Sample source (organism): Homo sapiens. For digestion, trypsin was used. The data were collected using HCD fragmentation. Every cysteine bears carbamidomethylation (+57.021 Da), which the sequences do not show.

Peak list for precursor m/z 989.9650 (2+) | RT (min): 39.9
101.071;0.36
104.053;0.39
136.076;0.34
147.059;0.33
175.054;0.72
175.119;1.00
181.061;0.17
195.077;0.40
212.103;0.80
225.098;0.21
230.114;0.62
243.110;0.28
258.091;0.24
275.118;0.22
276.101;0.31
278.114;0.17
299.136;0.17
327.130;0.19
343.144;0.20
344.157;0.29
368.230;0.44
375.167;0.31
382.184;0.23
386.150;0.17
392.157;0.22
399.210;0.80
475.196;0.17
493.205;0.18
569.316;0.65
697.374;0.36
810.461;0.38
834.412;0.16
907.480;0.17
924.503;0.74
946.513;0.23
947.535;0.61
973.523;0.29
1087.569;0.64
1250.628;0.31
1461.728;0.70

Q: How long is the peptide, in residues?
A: A total of 16 residues.

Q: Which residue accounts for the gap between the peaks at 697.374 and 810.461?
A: Peak-to-peak difference 113.087; matches leucine or isoleucine (L/I), residue mass 113.084.

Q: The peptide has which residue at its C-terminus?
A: R, that is, arginine.

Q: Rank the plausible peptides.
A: (+43.01)-MTQNPNYYNLQGISHR
Certainty: almost certain, 99%
Runners-up: none close

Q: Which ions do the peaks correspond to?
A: [(101.071, "imm. Q"), (104.053, "imm. M"), (136.076, "imm. Y"), (147.059, "a1+"), (175.054, "b1+"), (175.119, "y1+"), (212.103, "internal NP"), (225.098, "internal SH"), (230.114, "internal TQ"), (243.110, "internal QN"), (258.091, "b2-H2O+"), (276.101, "b2+"), (278.114, "internal NY"), (344.157, "internal TQN"), (375.167, "internal PNY"), (382.184, "y3-NH3+"), (386.150, "b3-H2O+"), (399.210, "y3+"), (569.316, "y5+"), (697.374, "y6+"), (810.461, "y7+"), (907.480, "y8-NH3+"), (924.503, "y8+"), (1087.569, "y9+"), (1250.628, "y10+"), (1461.728, "y12+")]

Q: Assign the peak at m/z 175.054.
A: m/z 175.054 is identified as b1+, representing the first residue (M), charge 1+.